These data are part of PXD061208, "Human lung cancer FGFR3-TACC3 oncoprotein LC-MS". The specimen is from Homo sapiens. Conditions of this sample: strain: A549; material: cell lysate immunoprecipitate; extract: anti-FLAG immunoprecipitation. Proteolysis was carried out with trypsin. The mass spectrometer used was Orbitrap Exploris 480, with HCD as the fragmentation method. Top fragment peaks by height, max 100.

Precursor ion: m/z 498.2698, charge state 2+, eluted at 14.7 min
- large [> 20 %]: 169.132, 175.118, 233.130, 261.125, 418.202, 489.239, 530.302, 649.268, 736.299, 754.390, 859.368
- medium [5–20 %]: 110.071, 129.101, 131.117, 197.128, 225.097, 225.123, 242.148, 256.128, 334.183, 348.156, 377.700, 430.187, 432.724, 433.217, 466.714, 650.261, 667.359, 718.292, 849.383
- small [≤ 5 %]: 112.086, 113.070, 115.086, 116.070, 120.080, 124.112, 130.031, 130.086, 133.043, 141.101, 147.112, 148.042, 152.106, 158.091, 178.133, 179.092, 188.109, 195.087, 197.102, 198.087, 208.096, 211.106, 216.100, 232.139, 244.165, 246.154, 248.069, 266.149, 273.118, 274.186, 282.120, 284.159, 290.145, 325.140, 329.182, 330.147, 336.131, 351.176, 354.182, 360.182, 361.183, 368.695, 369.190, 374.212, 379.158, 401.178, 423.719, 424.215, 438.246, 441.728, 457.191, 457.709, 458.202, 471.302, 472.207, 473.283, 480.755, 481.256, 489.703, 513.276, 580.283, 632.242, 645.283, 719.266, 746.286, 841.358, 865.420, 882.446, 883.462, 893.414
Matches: {"LQSHGVQAR": "very strong"}
PTMs: none; Precursor error: -5.8 ppm; Matched intensity: 30%; Bond coverage: 8 of 8; Protein match: RNA-binding protein 10 (RBM10, P98175); Neutral mass: 994.525 Da; Specificity: one end was not made by the enzyme
Annotation: 175.118 [y(1)] | 246.154 [y(2)] | 374.212 [y(3)] | 473.283 [y(4)] | 530.302 [y(5)] | 667.359 [y(6)] | 334.183 [y(6)^2] | 754.390 [y(7)] | 377.700 [y(7)^2] | 882.446 [y(8)] | 441.728 [y(8)^2] | 242.148 [b(2)] | 329.182 [b(3)] | 158.091 [y(1)-17] | 513.276 [y(5)-17] | 368.695 [y(7)-18^2] | 369.190 [y(7)-17^2] | 865.420 [y(8)-17] | 432.724 [y(8)-18^2] | 433.217 [y(8)-17^2] | 225.123 [b(2)-17] | 282.120 [internal SHG] | 110.071 [H immonium] | 112.086 [R-17 immonium]